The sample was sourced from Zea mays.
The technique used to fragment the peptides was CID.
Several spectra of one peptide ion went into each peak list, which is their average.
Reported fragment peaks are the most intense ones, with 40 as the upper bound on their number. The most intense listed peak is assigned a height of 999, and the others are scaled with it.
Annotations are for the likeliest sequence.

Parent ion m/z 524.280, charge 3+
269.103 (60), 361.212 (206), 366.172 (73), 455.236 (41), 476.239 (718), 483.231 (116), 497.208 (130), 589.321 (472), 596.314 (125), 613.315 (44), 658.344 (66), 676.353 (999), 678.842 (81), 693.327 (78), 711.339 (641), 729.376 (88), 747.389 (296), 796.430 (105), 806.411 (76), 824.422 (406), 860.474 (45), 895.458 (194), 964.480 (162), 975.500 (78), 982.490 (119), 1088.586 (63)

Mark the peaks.
y3 = 361.212; y4 = 476.239; y5 = 589.321; y6 = 676.353; y7 = 747.389; y8 = 860.474; y9 = 975.500; y10 = 1088.586; y12^2 = 678.842; b4 = 483.231; b5 = 596.314; b6 = 711.339; b7 = 824.422; b8 = 895.458; b9 = 982.490; y6-H2O = 658.344; y7-H2O = 729.376; b6-H2O = 693.327; b7-H2O = 806.411; b9-H2O = 964.480; a4 = 455.236; a7 = 796.430; MH internal = 269.103; HLD internal = 366.172; MHLD internal = 497.208

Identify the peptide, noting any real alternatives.
TIMHLDLASLDSVR (confidence 0.99)

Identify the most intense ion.
m/z 676.353 is due to y6, that is, the last 6 residues (SLDSVR), charge 1+.

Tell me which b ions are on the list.
b4, b5, b6, b7, b8 and b9.

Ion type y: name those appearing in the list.
y3, y4, y5, y6, y7, y8, y9, y10 and y12.